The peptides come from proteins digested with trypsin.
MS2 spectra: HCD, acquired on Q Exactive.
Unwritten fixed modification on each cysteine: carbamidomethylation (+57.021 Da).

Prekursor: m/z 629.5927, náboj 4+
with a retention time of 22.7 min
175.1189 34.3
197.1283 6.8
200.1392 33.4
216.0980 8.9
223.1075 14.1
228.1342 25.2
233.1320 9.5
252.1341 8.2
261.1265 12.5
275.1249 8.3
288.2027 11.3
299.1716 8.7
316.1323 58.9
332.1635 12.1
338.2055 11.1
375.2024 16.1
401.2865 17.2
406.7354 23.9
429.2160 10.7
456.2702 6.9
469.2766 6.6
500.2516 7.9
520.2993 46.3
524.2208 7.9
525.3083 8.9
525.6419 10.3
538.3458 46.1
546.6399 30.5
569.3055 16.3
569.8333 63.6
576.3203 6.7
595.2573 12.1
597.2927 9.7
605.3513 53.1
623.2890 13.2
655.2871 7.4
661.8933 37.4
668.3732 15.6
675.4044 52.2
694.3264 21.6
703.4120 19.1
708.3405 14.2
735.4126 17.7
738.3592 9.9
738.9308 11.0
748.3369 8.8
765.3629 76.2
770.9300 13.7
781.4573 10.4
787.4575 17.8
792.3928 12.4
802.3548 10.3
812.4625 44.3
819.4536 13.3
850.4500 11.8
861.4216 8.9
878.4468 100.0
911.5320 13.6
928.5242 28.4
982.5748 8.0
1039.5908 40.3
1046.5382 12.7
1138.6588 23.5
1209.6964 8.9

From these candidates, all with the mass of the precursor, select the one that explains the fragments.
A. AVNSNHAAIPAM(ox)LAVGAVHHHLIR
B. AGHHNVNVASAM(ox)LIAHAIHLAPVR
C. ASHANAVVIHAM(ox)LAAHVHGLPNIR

Answer: A

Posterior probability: 99%
Peak labels: 175.1189 is y1, 228.1342 is int(AVG), 233.1320 is int(M(ox)L-28), 261.1265 is int(M(ox)L), 275.1249 is int(HH), 288.2027 is y2, 299.1716 is int(AVGA), 316.1323 is int(PAM(ox)), 332.1635 is int(AM(ox)L), 338.2055 is y5^2, 401.2865 is y3, 406.7354 is y6^2, 429.2160 is int(IPAM(ox)), 456.2702 is y7^2, 500.2516 is int(PAM(ox)LA), 520.2993 is y9^2, 538.3458 is y4, 546.6399 is y15^3, 569.8333 is y10^2, 597.2927 is b12^2, 605.3513 is y11^2, 623.2890 is b6, 661.8933 is y12^2, 675.4044 is y5, 694.3264 is b7, 703.4120 is y13-64^2, 735.4126 is y13^2, 738.9308 is y14-64^2, 748.3369 is b8-17, 765.3629 is b8, 770.9300 is y14^2, 787.4575 is y15-64^2, 812.4625 is y6, 819.4536 is y15^2, 850.4500 is a9, 861.4216 is b9-17, 878.4468 is b9, 911.5320 is y7, 982.5748 is y8, 1039.5908 is y9, 1046.5382 is b11, 1138.6588 is y10, 1209.6964 is y11